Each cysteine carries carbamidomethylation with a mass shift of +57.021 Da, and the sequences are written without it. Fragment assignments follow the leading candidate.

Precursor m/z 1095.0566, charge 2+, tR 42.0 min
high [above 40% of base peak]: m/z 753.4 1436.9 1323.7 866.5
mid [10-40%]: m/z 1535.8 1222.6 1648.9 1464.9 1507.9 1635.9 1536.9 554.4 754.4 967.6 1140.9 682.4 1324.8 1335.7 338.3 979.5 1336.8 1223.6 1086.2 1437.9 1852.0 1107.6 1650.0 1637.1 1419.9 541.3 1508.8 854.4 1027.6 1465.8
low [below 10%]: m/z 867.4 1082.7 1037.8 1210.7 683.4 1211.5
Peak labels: 753.4 [y6], 1436.9 [b13], 1323.7 [b12], 866.5 [y7], 1535.8 [y13], 1222.6 [y10], 1648.9 [y14], 1464.9 [y12], 1507.9 [b14], 1635.9 [b15], 1536.9 [y13 13C], 554.4 [y4 or y9²⁺], 754.4 [y6 13C], 967.6 [b9], 682.4 [y5], 1324.8 [b12 13C], 1335.7 [y11], 338.3 [y2], 979.5 [y8], 1336.8 [y11 13C], 1223.6 [y10 13C], 1086.2 [p-H2O²⁺], 1437.9 [b13 13C], 1852.0 [b17], 1107.6 [y9], 1650.0 [y14 13C], 1637.1 [b15 13C], 1419.9 [b13-NH3], 541.3 [b5], 1508.8 [b14 13C], 854.4 [b8], 1465.8 [y12 13C], 867.4 [y7 13C], 1082.7 [b10], 1210.7 [b11], 683.4 [y5 13C], 1211.5 [b11 13C]
Hits:
1) SPENIIAEIDQIIAQTDYR, high, 99%
Modifications: none
Theoretical neutral mass: 2188.1012 Da
Precursor error: -1.2 ppm
Backbone bonds with an ion: 12 of 18
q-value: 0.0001
Observed mass: 2188.099 Da

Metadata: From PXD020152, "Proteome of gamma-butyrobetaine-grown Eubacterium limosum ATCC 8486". The biological material was derived from Eubacterium limosum. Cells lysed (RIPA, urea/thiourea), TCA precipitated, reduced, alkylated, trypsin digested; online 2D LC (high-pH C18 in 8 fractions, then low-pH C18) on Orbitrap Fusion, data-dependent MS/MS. Sample conditions: strain: ATCC 8486; genome: CP019962.1; material: cells; treatment: gamma-butyrobetaine as growth substrate; dose: 50 mM; medium: defined anaerobic low salt medium. The digestion used trypsin. Spectra were acquired on Orbitrap Fusion. Fragments were measured at unit resolution, so match them within 0.5 m/z.